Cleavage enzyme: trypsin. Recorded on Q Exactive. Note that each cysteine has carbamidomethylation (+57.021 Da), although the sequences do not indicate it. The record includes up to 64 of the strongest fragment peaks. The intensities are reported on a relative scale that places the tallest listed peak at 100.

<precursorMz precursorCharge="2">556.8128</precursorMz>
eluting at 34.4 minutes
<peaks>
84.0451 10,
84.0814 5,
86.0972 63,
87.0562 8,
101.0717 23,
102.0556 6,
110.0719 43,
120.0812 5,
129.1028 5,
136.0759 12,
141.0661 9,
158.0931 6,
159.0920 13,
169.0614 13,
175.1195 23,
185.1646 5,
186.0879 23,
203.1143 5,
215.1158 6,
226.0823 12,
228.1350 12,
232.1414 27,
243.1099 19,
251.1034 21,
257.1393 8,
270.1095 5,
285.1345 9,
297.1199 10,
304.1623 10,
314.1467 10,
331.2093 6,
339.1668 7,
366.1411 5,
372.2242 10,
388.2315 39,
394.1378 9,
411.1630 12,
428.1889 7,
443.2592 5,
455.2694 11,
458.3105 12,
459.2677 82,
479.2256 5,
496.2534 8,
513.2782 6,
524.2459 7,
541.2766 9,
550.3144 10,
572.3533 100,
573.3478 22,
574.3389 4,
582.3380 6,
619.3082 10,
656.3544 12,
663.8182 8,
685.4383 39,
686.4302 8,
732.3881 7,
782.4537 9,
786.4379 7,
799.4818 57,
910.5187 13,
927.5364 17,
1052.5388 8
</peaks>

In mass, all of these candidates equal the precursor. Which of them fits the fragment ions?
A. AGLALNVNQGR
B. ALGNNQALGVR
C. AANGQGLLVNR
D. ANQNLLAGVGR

D: ANQNLLAGVGR. Matched ions (b and y): 2 for A, 2 for B, 4 for C and 13 for D.

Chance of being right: 0.99
Peak labels: 175.1195 is y(1) +R, 232.1414 is y(2) +G, 331.2093 is y(3) +V, 388.2315 is y(4) +G, 459.2677 is y(5) +A, 572.3533 is y(6) +L, 685.4383 is y(7) +L, 799.4818 is y(8) +N, 927.5364 is y(9) +Q, 186.0879 is b(2) +AN, 314.1467 is b(3) +Q, 428.1889 is b(4) +N, 541.2766 is b(5) +L, 215.1158 is y(2)-NH3, 782.4537 is y(8)-NH3, 910.5187 is y(9)-NH3, 169.0614 is b(2)-NH3, 297.1199 is b(3)-NH3, 411.1630 is b(4)-NH3, 524.2459 is b(5)-NH3, 158.0931 is a(2), 513.2782 is a(5), 228.1350 is internal NL, 243.1099 is internal NQ, 84.0451 is immonium Q-NH3, 86.0972 is immonium L/I, 87.0562 is immonium N, 101.0717 is immonium Q